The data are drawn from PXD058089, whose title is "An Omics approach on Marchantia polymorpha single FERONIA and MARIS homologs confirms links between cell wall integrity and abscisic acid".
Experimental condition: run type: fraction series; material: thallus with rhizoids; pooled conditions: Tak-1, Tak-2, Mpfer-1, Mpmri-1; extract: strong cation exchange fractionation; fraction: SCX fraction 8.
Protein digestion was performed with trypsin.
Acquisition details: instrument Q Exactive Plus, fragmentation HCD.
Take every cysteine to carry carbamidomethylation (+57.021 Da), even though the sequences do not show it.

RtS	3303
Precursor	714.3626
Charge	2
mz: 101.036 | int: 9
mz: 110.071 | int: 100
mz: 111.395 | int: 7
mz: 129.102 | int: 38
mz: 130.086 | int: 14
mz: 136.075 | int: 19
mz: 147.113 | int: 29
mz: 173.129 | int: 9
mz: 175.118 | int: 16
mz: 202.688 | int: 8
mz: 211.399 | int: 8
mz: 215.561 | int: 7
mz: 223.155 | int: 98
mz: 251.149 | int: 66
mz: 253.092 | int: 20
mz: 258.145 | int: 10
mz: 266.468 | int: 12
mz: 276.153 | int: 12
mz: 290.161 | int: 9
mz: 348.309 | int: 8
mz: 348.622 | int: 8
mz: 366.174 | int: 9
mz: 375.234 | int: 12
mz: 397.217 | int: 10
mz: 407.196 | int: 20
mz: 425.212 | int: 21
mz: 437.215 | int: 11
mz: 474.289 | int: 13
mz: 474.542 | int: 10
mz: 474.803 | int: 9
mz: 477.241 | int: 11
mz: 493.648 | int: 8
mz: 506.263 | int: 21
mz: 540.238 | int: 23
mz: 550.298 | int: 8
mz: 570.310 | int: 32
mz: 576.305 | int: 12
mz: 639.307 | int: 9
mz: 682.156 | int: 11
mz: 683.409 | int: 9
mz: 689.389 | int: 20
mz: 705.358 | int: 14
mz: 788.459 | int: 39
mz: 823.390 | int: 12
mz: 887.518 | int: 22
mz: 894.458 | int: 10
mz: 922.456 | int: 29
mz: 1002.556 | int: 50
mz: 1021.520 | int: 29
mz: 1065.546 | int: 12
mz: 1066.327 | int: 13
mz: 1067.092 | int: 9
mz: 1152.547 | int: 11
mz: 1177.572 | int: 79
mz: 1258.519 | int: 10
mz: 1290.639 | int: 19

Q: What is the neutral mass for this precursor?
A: Neutral mass: 1426.711 Da; formula: (m/z − 1.00728) × 2.

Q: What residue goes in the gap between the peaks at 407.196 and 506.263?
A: The two peaks differ by 99.067; this matches valine (V), residue mass 99.068.

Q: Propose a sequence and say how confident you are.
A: {"HIGELSEGVVMEK": "confident, 99%"}

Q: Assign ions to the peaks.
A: 110.07 H immonium, 129.10 y(1)-H2O, 130.09 y(1)-NH3, 147.11 y(1), 223.16 a(2), 251.15 b(2), 258.15 y(2)-H2O, 276.15 y(2), 290.16 b(3)-H2O, 407.20 y(3), 437.22 b(4), 506.26 y(4), 550.30 b(5), 705.36 prec-H2O++, 823.39 b(8), 894.46 a(9), 922.46 b(9), 1021.52 b(10), 1177.57 y(11), 1290.64 y(12)

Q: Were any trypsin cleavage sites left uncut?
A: None.

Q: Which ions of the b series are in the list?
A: b2, b4, b5, b8, b9 and b10.

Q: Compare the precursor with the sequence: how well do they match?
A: With a calculated m/z of 714.3636, the error comes to -1.4 ppm.